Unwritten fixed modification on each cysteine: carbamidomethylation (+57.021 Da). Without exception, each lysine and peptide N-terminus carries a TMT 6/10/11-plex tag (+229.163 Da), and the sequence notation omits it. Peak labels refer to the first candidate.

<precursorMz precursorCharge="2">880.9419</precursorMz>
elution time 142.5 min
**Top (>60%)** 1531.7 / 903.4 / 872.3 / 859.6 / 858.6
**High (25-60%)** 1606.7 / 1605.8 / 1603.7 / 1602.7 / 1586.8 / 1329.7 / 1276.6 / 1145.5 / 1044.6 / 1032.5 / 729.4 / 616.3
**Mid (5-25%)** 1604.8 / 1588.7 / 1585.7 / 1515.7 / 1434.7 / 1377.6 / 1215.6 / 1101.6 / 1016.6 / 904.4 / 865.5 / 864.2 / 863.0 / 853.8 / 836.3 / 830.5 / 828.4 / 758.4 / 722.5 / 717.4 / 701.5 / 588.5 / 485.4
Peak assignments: {"b3": 485.4, "a4": 588.5, "b4": 616.3, "a5": 701.5, "y6": 717.4, "b5": 729.4, "a6": 830.5, "b6": 858.6, "b6 M+1": 859.6, "p-H2O(2+)": 872.3, "y7": 903.4, "y7 M+1": 904.4, "a7": 1016.6, "y8": 1032.5, "b7": 1044.6, "b8": 1101.6, "y9": 1145.5, "b9": 1215.6, "y10": 1276.6, "b10": 1329.7, "y11": 1377.6, "y12": 1434.7, "b11": 1515.7, "b12": 1586.8}
First choice: PGTMIEWGNNWAR (confidence 99%)
PTMs: only the fixed ones
Elemental formula: C76[13C]4H118N21[15N]O21S
Error: +1.4 ppm
Intensity explained: 70%
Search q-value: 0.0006
Species: Homo sapiens

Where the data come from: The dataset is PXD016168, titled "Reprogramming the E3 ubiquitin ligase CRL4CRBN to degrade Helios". The sample originates from Homo sapiens. Recorded for this sample: run type: fraction series; strain: Jurkat; material: cells; health: T-cell acute lymphoblastic leukemia cell line; time: 4 hours; tmt channels: vehicle (DMSO) x3, ALV1 1 µM, ALV2 1 µM; fraction: 8. The peptides come from proteins digested with trypsin. Instrument and fragmentation method: Orbitrap Fusion Lumos, CID. The fragment scans are low resolution (about ±0.5 m/z).